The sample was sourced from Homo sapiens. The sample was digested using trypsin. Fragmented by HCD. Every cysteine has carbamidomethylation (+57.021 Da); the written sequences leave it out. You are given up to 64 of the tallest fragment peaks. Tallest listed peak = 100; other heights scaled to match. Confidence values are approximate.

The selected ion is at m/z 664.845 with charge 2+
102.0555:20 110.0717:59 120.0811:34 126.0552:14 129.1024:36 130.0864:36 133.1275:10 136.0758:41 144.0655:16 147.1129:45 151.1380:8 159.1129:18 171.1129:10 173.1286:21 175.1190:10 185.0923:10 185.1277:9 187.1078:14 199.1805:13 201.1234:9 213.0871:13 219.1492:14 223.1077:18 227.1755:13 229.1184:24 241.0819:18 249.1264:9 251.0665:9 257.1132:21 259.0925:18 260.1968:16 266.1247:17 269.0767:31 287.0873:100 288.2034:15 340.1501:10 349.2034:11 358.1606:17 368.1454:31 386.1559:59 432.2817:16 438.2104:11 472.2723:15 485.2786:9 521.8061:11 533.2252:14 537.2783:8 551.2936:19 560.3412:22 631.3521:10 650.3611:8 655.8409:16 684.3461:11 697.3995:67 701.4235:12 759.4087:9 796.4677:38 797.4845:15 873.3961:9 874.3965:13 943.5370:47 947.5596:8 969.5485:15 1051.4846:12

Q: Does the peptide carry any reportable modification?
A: Yes, modified as follows: acetylation on the N-terminus.

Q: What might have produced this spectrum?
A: (ac)-EDVFVHQTAIK
Assignment confidence: secure, 99%
Also possible: none

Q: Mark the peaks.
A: 102.0555 (Imm-E), 110.0717 (Imm-H), 120.0811 (Imm-F), 129.1024 (y1-H2O), 130.0864 (y1-NH3), 144.0655 (a1), 147.1129 (y1), 185.1277 (int(AI)), 259.0925 (a2), 260.1968 (y2), 266.1247 (int(HQ)), 269.0767 (b2-H2O), 287.0873 (b2), 349.2034 (y6 2+), 358.1606 (a3), 368.1454 (b3-H2O), 386.1559 (b3), 432.2817 (y4), 438.2104 (int(HQTA)), 472.2723 (y8 2+), 521.8061 (y9 2+), 533.2252 (b4), 560.3412 (y5), 655.8409 (p-H2O 2+), 697.3995 (y6), 796.4677 (y7), 943.5370 (y8), 1051.4846 (b9-H2O)

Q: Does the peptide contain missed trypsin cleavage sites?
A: No missed sites.

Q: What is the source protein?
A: Y-box-binding protein 1 (YBX1, P67809), residues 82 to 92; it is shared, with other genes numbering 2.

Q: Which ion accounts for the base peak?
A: The ion b2 gives the peak at m/z 287.0873; it corresponds to the first 2 residues (ED), charge 1+.